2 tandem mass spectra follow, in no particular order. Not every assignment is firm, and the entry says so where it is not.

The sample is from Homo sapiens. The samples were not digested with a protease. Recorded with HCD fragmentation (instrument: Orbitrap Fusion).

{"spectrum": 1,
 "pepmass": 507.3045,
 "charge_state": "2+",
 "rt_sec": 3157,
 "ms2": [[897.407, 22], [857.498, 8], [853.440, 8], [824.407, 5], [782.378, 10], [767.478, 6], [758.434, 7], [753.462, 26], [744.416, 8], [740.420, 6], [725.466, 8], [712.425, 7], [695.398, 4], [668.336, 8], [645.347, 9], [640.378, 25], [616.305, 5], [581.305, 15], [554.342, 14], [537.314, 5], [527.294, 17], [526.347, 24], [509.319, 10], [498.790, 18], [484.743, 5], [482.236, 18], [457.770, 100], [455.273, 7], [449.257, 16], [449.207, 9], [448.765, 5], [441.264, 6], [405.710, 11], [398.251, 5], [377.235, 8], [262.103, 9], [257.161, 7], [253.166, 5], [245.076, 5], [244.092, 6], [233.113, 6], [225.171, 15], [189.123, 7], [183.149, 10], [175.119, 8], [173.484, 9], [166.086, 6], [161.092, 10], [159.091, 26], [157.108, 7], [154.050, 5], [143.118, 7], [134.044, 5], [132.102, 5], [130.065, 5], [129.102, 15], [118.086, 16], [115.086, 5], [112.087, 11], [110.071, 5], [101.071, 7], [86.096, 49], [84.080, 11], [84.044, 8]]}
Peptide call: RLAGGVWRV, 0.75; else RLAGVGWRV, 0.25
The evidence is split between these peptides.
Annotation for the first candidate: 86.096 (immonium L/I), 112.087 (immonium R-NH3), 118.086 (y1), 159.091 (immonium W), 253.166 (b2-NH3), 257.161 (y2-NH3), 398.251 (b4), 448.765 (b8 2+), 455.273 (b5), 498.790 (precursor-NH3 2+), 526.347 (a6), 537.314 (b6-NH3), 554.342 (b6), 712.425 (a7), 740.420 (b7), 744.416 (y7), 857.498 (y8)

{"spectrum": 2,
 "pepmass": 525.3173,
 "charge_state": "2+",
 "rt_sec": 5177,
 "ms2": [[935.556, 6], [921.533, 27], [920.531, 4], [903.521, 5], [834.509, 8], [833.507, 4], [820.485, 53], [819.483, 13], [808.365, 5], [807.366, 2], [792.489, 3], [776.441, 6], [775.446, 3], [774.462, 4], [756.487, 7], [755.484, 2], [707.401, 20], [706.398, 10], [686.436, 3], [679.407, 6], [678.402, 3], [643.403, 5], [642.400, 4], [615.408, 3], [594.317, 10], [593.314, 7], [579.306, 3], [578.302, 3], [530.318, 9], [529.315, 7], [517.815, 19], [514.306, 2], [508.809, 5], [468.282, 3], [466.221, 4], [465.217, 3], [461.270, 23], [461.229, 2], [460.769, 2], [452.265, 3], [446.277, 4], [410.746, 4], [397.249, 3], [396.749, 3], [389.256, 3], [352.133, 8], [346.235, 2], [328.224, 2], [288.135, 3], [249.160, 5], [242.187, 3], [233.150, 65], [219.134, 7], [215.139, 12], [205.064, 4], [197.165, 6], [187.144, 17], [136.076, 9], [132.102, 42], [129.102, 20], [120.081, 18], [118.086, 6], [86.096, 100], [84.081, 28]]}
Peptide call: KLFDSLTLL, 0.60; else KLFDSLLTL, 0.25
The peaks leave doubt about the order of one residue pair.
Annotation for the first candidate: 84.081 (immonium K-NH3), 86.096 (immonium L/I), 120.081 (immonium F), 132.102 (y1), 242.187 (b2), 328.224 (y3-H2O), 346.235 (y3), 389.256 (b3), 903.521 (y8-H2O), 921.533 (y8)